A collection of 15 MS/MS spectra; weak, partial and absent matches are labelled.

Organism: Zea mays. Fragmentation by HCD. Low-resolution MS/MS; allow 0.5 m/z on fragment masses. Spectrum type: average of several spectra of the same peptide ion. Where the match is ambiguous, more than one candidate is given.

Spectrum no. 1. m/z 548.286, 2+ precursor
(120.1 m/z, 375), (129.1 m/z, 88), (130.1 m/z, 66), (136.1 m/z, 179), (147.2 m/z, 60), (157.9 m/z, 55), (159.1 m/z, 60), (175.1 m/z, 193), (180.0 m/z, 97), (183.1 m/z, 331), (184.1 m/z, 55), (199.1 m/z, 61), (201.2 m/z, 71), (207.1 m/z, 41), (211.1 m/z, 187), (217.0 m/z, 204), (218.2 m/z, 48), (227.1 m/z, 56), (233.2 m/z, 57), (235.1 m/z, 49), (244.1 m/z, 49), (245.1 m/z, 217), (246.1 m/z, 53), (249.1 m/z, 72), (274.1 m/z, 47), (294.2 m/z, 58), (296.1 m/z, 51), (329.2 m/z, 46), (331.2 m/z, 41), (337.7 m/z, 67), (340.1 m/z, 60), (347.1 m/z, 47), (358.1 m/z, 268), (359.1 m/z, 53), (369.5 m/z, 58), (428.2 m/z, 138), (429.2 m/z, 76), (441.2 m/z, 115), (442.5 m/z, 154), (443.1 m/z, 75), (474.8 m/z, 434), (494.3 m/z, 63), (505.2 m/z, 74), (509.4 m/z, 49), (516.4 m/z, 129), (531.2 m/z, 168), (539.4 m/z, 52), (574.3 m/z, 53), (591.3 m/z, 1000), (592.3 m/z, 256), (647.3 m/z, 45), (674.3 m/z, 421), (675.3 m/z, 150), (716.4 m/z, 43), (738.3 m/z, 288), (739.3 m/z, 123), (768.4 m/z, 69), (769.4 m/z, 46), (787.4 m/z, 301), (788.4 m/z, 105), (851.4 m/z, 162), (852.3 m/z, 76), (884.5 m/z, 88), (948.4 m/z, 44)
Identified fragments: 175.1 y1, 246.1 y2, 347.1 y3, 494.3 y4, 591.3 y5, 296.1 y5 2+, 738.3 y6, 851.4 y7, 948.4 y8, 474.8 y8 2+, 245.1 b2, 358.1 b3, 505.2 b4, 157.9 y1-NH3, 329.2 y3-H2O, 227.1 b2-H2O, 340.1 b3-H2O, 217.0 a2, 359.1 b3 M+1, 592.3 y5 M+1, 739.3 y6 M+1, 852.3 y7 M+1
Leading candidate: FPIM[+15.9949]PFTAR - 99%

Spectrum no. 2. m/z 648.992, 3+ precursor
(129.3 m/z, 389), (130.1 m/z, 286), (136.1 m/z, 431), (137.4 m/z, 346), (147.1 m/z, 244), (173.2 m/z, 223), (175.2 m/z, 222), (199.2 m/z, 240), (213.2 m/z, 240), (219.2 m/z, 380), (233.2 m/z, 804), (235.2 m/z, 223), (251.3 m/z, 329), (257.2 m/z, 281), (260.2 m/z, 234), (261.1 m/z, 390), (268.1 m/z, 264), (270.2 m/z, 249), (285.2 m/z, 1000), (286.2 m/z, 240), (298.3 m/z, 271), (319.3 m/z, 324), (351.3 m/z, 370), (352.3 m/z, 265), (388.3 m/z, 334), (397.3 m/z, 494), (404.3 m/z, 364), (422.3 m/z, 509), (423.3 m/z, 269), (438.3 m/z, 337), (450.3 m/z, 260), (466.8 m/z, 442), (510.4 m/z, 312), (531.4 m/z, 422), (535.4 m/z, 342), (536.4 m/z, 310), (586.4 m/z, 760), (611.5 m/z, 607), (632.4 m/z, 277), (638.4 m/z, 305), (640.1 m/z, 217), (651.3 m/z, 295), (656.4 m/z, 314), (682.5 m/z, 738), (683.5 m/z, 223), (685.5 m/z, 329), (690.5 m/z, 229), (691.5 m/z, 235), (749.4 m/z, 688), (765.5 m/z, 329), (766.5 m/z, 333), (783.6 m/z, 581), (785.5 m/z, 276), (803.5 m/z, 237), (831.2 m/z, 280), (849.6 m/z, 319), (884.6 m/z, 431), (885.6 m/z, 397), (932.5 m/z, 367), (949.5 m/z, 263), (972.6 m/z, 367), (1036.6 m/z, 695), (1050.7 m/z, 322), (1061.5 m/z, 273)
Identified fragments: 147.1 y1, 260.2 y2, 397.3 y3, 199.2 y3 2+, 510.4 y4, 611.5 y5, 682.5 y6, 783.6 y7, 884.6 y8, 831.2 y14 2+, 285.2 b2, 422.3 b3, 656.4 b5, 803.5 b6, 932.5 b7, 466.8 b7 2+, 1061.5 b8, 531.4 b8 2+, 632.4 b10 2+, 785.5 b6-H2O, 257.2 a2, 683.5 y6 M+1
Leading candidate: FHHFSFEETTATLHLK - 99%

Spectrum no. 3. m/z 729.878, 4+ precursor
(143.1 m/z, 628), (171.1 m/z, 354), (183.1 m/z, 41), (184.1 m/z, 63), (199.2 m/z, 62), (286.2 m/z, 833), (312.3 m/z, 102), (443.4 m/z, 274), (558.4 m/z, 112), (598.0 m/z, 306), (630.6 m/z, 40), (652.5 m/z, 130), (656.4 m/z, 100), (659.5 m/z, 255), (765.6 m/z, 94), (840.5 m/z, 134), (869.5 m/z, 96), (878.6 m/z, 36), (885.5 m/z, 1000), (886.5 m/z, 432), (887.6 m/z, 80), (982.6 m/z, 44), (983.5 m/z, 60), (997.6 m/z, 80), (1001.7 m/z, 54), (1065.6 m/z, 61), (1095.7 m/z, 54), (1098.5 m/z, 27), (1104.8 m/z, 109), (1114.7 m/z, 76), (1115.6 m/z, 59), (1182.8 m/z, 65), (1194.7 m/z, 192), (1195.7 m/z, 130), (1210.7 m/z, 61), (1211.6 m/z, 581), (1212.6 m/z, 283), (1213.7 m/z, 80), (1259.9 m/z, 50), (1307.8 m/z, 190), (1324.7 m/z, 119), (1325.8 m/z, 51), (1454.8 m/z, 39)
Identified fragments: 312.3 y2, 558.4 y4, 659.5 y5, 885.5 y7, 443.4 y7 2+, 1114.7 y9, 1211.6 y10, 1324.7 y11, 1104.8 y18 2+, 1259.9 y21 2+, 840.5 y21 3+, 171.1 b2, 286.2 b3, 982.6 y8-H2O, 983.5 y8-NH3, 1194.7 y10-NH3, 1095.7 y18-H2O 2+, 143.1 a2, 886.5 y7 M+1, 1115.6 y9 M+1, 1195.7 y10-NH3 M+1, 1212.6 y10 M+1, 1325.8 y11 M+1
Leading candidate: GLDIPNVDLIIHYELPNDPETFVHR - 99%

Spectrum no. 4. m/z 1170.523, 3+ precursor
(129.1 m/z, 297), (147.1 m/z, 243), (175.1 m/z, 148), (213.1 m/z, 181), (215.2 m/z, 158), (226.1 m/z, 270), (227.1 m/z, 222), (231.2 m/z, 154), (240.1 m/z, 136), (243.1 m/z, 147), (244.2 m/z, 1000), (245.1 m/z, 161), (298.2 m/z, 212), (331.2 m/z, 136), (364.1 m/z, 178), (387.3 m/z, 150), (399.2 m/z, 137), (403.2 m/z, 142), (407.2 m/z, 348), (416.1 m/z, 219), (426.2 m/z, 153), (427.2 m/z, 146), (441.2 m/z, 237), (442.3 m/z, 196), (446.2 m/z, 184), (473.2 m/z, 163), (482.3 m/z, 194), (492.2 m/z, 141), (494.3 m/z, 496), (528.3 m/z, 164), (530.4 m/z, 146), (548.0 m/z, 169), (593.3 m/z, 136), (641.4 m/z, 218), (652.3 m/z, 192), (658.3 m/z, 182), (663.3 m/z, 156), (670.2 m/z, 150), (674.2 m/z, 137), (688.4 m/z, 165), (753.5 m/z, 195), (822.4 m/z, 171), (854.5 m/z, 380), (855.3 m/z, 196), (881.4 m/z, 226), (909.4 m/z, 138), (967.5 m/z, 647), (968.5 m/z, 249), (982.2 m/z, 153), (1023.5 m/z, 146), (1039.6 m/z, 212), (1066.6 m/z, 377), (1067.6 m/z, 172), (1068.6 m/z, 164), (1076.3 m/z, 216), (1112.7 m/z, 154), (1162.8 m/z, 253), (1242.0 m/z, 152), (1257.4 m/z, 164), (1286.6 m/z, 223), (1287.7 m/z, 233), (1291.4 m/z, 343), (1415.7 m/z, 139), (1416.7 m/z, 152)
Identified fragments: 147.1 y1, 244.2 y2, 407.2 y3, 494.3 y4, 593.3 y5, 753.5 y6, 854.5 y7, 967.5 y8, 1066.6 y9, 1286.6 y11, 1415.7 y12, 243.1 b2, 387.3 b4, 688.4 b7, 1112.7 b21 2+, 129.1 y1-H2O, 1291.4 b13-H2O, 215.2 a2, 446.2 a5, 968.5 y8 M+1, 1067.6 y9 M+1, 1416.7 y12 M+1
Leading candidate: IESGSVDQSDGSFLDDGQQEEGYVLTC[+57.0215]VSYPK - 90%

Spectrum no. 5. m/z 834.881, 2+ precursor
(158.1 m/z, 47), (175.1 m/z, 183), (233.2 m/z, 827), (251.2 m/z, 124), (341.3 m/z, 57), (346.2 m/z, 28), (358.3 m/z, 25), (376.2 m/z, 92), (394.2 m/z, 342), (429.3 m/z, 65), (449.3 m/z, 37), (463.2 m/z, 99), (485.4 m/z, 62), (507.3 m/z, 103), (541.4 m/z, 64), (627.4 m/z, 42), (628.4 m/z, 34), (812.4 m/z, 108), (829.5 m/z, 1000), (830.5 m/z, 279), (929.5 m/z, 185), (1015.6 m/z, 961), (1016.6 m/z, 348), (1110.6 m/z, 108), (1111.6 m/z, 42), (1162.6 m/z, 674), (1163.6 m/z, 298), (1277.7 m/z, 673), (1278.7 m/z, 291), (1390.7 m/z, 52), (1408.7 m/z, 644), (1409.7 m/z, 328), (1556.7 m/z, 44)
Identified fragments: 175.1 y1, 485.4 y3, 829.5 y6, 1015.6 y8, 1162.6 y9, 1277.7 y10, 1408.7 y11, 507.3 b4, 158.1 y1-NH3, 1390.7 y11-H2O, 233.2 a2, 812.4 y6-NH3 or a7, 830.5 y6 M+1, 1016.6 y8 M+1, 1163.6 y9 M+1, 1278.7 y10 M+1, 1409.7 y11 M+1
Leading candidate: IFMDFSVC[+57.0215]PSYFR - 99%

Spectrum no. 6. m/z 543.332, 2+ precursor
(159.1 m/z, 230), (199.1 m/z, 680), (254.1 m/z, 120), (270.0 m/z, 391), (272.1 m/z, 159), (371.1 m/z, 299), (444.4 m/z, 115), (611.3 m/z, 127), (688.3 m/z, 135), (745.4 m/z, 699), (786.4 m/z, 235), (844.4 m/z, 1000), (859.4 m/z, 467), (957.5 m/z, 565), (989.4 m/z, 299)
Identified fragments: 745.4 y7, 844.4 y8, 957.5 y9
Leading candidate: KLVAEGLLDK - 90%

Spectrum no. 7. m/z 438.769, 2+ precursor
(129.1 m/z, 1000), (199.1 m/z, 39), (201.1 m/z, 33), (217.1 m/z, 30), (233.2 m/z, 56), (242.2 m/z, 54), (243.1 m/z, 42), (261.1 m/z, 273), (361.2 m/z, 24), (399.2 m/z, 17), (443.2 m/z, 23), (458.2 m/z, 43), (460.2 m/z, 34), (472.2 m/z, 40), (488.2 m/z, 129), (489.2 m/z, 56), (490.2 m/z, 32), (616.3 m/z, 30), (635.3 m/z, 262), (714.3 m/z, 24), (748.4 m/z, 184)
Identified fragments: 261.1 y2, 488.2 y4, 635.3 y5, 748.4 y6, 242.2 b2, 616.3 b5, 129.1 y1-H2O, 361.2 a3, 489.2 y4 M+1
Leading candidate: KLFNLNK - 99%

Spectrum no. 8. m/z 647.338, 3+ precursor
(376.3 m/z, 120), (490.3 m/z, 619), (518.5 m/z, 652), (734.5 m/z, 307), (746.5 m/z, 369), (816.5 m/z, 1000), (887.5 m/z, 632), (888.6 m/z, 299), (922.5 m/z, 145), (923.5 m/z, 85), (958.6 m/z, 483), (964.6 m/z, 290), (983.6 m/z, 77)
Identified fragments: 490.3 y4, 816.5 y8, 887.5 y9, 958.6 y10, 734.5 b7, 964.6 b9-H2O, 518.5 b10-H2O 2+, 888.6 y9 M+1
Leading candidate: ILQHAGNFTAAAALADEAR - 90%

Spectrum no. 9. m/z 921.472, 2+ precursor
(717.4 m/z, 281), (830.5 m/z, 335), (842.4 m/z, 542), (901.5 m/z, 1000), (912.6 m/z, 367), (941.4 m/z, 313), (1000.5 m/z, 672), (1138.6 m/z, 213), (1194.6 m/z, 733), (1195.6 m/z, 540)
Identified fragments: 717.4 y6, 830.5 y7, 901.5 y8, 1000.5 y9, 1194.6 y11, 941.4 b9, 842.4 y15 2+ or b8, 912.6 precursor-H2O 2+, 1195.6 y11 M+1
Leading candidate: GTTDC[+57.0215]LGHVALVAQLMR - 90%

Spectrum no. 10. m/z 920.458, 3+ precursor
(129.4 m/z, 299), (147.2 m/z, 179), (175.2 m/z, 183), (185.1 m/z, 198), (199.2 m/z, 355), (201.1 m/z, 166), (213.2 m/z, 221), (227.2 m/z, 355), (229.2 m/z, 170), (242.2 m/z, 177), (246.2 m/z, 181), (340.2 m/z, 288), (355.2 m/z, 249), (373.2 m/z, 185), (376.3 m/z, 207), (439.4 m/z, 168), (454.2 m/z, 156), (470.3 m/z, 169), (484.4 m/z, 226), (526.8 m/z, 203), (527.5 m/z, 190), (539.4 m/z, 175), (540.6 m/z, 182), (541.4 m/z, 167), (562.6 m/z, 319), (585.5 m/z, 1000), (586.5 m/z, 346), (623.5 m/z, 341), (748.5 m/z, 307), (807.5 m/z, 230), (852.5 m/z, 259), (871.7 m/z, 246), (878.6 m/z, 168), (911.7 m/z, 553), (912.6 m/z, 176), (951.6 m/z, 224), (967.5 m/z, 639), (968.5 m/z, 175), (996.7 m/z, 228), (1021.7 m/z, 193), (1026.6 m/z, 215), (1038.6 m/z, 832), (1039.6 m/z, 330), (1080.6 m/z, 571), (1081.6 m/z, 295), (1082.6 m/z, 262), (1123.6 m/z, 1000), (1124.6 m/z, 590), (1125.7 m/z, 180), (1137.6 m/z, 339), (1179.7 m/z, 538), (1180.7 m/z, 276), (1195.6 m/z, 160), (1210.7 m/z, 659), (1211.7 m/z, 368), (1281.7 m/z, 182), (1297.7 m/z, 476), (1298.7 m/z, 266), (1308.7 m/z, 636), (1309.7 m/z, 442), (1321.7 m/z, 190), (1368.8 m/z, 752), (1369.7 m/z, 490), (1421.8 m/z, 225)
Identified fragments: 147.2 y1, 246.2 y2, 585.5 y5, 748.5 y6, 911.7 y7, 1026.6 y8, 1123.6 y9, 562.6 y9 2+, 1210.7 y10, 227.2 b2, 340.2 b6 2+, 807.5 b7, 967.5 b8, 484.4 b8 2+, 1080.6 b9, 1179.7 b10, 1308.7 b11, 1421.8 b12, 229.2 y2-NH3, 470.3 y4-H2O, 1321.7 y11-NH3, 199.2 a2, 586.5 y5 M+1, 912.6 y7 M+1, 968.5 b8 M+1, 1081.6 b9 M+1, 1124.6 y9 M+1, 1180.7 b10 M+1, 1211.7 y10 M+1, 1309.7 b11 M+1
Leading candidate: ILDEAHQC[+57.0215]IVELQSPDYYPEIVK - 99%

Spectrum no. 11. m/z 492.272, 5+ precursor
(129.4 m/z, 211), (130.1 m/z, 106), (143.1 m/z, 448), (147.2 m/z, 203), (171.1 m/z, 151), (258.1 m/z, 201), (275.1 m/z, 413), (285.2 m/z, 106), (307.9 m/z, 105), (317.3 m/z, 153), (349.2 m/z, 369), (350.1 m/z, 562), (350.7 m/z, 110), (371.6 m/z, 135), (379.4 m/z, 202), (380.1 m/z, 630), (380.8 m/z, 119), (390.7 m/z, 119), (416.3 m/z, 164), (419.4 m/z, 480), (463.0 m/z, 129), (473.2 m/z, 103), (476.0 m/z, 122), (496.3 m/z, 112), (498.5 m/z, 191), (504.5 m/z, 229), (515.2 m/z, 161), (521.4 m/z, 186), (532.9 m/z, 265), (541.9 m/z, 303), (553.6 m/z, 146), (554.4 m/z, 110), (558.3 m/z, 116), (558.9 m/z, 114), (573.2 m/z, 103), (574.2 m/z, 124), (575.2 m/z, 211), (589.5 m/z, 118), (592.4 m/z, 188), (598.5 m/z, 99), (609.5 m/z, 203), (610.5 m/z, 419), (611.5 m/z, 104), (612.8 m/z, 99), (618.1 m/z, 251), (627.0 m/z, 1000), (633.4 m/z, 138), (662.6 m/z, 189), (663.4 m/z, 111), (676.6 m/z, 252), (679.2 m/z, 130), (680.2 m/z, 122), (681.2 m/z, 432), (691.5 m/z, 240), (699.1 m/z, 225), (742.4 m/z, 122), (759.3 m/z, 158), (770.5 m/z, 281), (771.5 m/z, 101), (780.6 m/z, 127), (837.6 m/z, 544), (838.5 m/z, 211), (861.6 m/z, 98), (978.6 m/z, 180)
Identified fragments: 147.2 y1, 317.3 y3, 416.3 y4, 610.5 y6, 780.6 y8, 837.6 y9, 419.4 y9 2+, 476.0 y10 2+, 504.5 y11 2+, 275.1 b2, 633.4 b6, 770.5 b7, 463.0 b9 2+, 498.5 b10 2+, 541.9 b11 2+, 598.5 b12 2+, 627.0 b13 2+, 676.6 b14 2+, 592.4 y6-H2O, 611.5 y6 M+1, 771.5 b7 M+1, 838.5 y9 M+1
Leading candidate: HHGMLGHPGASLGVVGLGGLGHVAVK - 99%

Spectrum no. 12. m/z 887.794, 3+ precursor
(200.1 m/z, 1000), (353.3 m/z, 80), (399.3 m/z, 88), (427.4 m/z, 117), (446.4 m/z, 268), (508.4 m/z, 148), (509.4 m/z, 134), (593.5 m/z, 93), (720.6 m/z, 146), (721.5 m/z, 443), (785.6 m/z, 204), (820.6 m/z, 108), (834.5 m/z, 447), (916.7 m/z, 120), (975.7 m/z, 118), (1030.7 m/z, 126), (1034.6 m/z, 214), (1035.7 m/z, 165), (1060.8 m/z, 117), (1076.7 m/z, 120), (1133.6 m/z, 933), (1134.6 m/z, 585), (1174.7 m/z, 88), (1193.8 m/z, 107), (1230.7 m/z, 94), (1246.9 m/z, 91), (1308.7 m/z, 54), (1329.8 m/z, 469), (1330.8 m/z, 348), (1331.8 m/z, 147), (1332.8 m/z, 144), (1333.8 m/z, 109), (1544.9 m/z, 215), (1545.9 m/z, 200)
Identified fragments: 446.4 y4, 721.5 y6, 834.5 y7, 1076.7 y9, 1133.6 y10, 1329.8 y12, 1544.9 y14, 200.1 b3, 508.4 b7-H2O, 1134.6 y10 M+1, 1330.8 y12 M+1, 1545.9 y14 M+1
Leading candidate: GAAVGGIGLQGHVTNPVGEIIC[+57.0215]DALDK - 90%

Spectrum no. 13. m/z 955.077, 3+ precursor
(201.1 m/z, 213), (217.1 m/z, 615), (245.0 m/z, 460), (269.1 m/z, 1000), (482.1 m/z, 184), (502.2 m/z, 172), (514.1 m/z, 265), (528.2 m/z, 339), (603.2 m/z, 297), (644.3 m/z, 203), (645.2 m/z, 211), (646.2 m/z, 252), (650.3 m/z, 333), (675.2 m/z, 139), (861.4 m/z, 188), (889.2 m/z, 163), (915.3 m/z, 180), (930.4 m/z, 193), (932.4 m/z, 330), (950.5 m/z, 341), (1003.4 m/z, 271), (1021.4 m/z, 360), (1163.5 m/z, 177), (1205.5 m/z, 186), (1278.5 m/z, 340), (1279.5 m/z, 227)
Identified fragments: 269.1 y2, 650.3 b6, 950.5 b10, 1021.4 b11, 1163.5 b13, 1278.5 b14, 217.1 b2-H2O, 861.4 b9-H2O, 932.4 b10-H2O, 1003.4 b11-H2O, 1279.5 b14 M+1
Leading candidate: FSEQSATAGAAAADPFASAGAAADDDDLYS - 60%

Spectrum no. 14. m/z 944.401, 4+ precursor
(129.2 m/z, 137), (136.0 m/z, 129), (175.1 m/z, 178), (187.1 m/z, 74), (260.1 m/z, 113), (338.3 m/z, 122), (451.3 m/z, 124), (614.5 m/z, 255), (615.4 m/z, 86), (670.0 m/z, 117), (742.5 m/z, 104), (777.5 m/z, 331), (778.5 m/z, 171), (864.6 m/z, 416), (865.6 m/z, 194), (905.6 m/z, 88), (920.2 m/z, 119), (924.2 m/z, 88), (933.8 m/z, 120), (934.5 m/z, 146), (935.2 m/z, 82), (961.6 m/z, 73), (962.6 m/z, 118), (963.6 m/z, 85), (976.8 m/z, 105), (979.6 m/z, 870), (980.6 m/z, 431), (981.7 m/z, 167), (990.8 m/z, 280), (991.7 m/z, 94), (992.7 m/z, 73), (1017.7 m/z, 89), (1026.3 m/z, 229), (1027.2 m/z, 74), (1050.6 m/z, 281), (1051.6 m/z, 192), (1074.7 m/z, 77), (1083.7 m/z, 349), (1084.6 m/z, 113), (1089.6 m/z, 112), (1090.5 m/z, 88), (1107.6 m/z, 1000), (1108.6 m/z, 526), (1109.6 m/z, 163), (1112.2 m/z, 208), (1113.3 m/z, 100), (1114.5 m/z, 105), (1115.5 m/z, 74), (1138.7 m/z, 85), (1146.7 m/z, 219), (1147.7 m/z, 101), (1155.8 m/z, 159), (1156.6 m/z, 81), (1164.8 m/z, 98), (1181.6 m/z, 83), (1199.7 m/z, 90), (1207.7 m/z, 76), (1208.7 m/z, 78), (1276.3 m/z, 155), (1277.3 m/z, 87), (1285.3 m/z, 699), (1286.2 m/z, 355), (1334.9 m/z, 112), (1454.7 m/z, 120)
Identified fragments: 175.1 y1, 338.3 y2, 451.3 y3, 614.5 y4, 777.5 y5, 864.6 y6, 979.6 y7, 1050.6 y8, 1107.6 y9, 1207.7 y31 3+, 1454.7 b12, 990.8 b16 2+, 1026.3 b17 2+, 1083.7 b18 2+, 1112.2 b19 2+, 1155.8 b20 2+, 1285.3 b23 2+, 1334.9 b24 2+, 961.6 y7-H2O, 1089.6 y9-H2O, 1074.7 b18-H2O 2+, 1276.3 b23-H2O 2+, 1146.7 b20-H2O 2+ or b31 3+, 615.4 y4 M+1, 778.5 y5 M+1, 865.6 y6 M+1, 980.6 y7 M+1, 1051.6 y8 M+1, 1090.5 y9-H2O M+1, 1108.6 y9 M+1
Leading candidate: GPSTWDDFC[+57.0215]HNHPEWIADGSSGDVGAN[+0.9840]SYYLYR - 99%

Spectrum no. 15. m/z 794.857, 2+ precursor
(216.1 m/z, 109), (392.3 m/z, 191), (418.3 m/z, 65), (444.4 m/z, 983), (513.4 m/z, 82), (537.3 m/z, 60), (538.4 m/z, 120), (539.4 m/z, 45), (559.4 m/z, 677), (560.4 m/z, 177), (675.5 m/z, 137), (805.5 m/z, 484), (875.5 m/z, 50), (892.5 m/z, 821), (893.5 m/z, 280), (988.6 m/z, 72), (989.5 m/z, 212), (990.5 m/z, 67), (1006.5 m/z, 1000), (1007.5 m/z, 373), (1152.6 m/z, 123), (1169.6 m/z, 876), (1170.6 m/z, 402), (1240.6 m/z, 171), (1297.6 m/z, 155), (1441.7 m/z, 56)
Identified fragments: 444.4 y4, 559.4 y5, 805.5 y7, 892.5 y8, 1006.5 y9, 1169.6 y10, 1240.6 y11, 1297.6 y12, 1441.7 y14, 875.5 y8-NH3, 988.6 y9-H2O, 989.5 y9-NH3, 1152.6 y10-NH3, 392.3 a5, 560.4 y5 M+1, 893.5 y8 M+1, 990.5 y9-NH3 M+1, 1007.5 y9 M+1, 1170.6 y10 M+1
Leading candidate: FGSGAYNSMDN[+0.9840]GVLR - 99%